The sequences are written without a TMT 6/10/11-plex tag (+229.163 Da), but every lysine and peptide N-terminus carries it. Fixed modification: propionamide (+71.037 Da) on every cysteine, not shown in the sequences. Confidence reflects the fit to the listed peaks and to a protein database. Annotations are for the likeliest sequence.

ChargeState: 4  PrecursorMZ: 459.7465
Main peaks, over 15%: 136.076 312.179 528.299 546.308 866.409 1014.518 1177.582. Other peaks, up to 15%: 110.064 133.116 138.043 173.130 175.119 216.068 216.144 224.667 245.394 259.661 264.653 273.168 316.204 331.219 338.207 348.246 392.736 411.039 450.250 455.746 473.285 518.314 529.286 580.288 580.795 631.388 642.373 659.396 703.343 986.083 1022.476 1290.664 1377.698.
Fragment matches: 175.119 = y1, 312.179 = y2, 392.736 = y4^2, 450.250 = y5^2, 1014.518 = y6, 1177.582 = y7, 1290.664 = y8, 1377.698 = y9, 331.219 = b1, 546.308 = b3, 659.396 = b4, 580.288 = y7-H2O^2, 528.299 = b3-H2O, 529.286 = b3-NH3, 642.373 = b4-NH3, 518.314 = a3, 703.343 = internal DDKN[Deamidated], 136.076 = Y immonium
Sequence: TQSIYDDKN[Deamidated]HR
P(correct): 99%
Mods: deamidation on N9
Molecular formula: C73[13C]8H128N20[15N]2O26
Error: -0.6 ppm
Share of listed intensity explained: 76%
Bond coverage: 9 of 10
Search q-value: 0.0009
Measured neutral mass: 1834.957 Da
Order not fixed by the main ion series: K8-N9

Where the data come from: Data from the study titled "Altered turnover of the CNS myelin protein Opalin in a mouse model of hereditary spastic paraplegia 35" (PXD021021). The sample was prepared from Mus musculus. The study asks how loss of fatty acid 2-hydroxylase (FA2H), the cause of spastic paraplegia 35, changes the protein make-up of central nervous system myelin. Brain myelin from wild-type and FA2H knockout mice aged 6, 13 and 17 months was compared by TMT-labelled quantitative proteomics. Sample conditions: material: brain myelin; mixed conditions: wild type and FA2H knockout at 6, 13 and 17 months. enzyme=trypsin. For these measurements the instrument was LTQ Orbitrap Velos. Peaks come from MaxQuant's processed lists, in which most multiply charged fragments are given as 1+.